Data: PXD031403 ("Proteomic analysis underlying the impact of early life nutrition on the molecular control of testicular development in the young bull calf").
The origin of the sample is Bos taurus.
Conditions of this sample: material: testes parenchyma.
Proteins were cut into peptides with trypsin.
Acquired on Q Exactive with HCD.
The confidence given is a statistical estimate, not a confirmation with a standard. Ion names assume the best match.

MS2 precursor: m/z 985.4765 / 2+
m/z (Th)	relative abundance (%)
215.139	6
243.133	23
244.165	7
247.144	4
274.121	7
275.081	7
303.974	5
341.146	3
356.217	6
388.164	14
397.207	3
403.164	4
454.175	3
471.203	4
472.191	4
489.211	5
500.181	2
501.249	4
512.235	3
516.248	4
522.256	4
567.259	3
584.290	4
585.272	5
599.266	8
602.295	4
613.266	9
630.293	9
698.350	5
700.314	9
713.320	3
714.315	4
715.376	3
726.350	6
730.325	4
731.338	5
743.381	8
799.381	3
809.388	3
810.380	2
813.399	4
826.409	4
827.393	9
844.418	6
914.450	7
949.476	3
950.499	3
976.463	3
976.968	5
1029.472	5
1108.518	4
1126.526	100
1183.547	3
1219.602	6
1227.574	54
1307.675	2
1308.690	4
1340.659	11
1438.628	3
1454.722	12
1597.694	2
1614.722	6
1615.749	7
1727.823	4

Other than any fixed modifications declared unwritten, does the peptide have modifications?
Yes. To be listed: carbamidomethylation on C4.

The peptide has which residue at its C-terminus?
Lysine, symbol K.

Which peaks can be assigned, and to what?
215.139 a2 | 243.133 b2 | 274.121 internal IC[Carbamidomethyl] | 275.081 internal C[Carbamidomethyl]N | 356.217 b3 | 388.164 internal IC[Carbamidomethyl]N | 397.207 y3 | 403.164 internal EIC[Carbamidomethyl] | 489.211 internal C[Carbamidomethyl]NLT | 501.249 internal IC[Carbamidomethyl]NL | 512.235 y4 | 516.248 b4 | 599.266 y5 | 602.295 a5 | 613.266 b5-NH3 | 630.293 b5 | 700.314 y6 | 715.376 a6 | 726.350 b6-NH3 | 743.381 b6 | 813.399 y7 | 826.409 b7-H2O | 827.393 b7-NH3 | 844.418 b7 | 914.450 y8 | 976.463 precursor-H2O++ | 976.968 precursor-NH3++ | 1029.472 y9 | 1108.518 y10-H2O | 1126.526 y10 | 1227.574 y11 | 1340.659 y12 | 1597.694 y14-NH3 | 1614.722 y14 | 1727.823 y15

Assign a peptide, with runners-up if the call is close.
LEIC[Carbamidomethyl]NLTPDTLTSDSYK
How sure: 99%

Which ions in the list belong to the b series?
b2, b3, b4, b5, b6 and b7.

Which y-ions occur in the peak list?
y3, y4, y5, y6, y7, y8, y9, y10, y11, y12, y14 and y15.

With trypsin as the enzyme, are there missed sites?
No, none.